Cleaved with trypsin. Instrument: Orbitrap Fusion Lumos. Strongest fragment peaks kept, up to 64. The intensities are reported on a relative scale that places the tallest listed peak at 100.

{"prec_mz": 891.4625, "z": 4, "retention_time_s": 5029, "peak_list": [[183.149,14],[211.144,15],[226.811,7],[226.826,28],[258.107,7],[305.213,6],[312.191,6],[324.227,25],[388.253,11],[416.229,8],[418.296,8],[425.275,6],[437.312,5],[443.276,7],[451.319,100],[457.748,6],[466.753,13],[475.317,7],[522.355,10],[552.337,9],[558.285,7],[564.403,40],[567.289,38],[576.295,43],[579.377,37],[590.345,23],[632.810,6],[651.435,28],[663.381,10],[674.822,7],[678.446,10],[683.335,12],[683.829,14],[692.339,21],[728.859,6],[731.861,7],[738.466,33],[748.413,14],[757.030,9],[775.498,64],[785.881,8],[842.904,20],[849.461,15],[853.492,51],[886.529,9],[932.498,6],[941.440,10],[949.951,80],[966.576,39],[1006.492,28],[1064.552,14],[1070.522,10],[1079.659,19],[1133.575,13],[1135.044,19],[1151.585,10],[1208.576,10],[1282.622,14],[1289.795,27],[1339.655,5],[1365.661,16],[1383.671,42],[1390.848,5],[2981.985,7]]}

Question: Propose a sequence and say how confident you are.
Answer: [TMTpro]-MNIINGGEHADNNVDIQEFMIQPVGAK[TMTpro]
ID confidence: 99%

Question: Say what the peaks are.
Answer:
m/z 451.32: y1+
m/z 949.95: b15++
m/z 775.50: y5+
m/z 579.38: y3+
m/z 1006.49: b16++
m/z 842.90: b13++
m/z 1135.04: b18++
m/z 388.25: y5++
m/z 1070.52: b17++
m/z 663.38: b3+
m/z 1208.58: b19++
m/z 522.36: y2+
m/z 678.45: y4+
m/z 941.44: b15-NH3++
m/z 886.53: y6-NH3+
m/z 785.88: b12++
m/z 305.21: tag ion
m/z 728.86: b11++

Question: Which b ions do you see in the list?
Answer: b3, b11, b12, b13, b15, b16, b17, b18 and b19.

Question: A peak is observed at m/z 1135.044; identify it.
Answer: m/z 1135.044 is labelled b18++, which refers to the first 18 residues (MNIINGGEHADNNVDIQE), charge 2+.

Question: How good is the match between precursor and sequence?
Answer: Calculation gives m/z 891.4624, hence an error of +0.1 ppm.

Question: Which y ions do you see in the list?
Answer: y1, y2, y3, y4 and y5.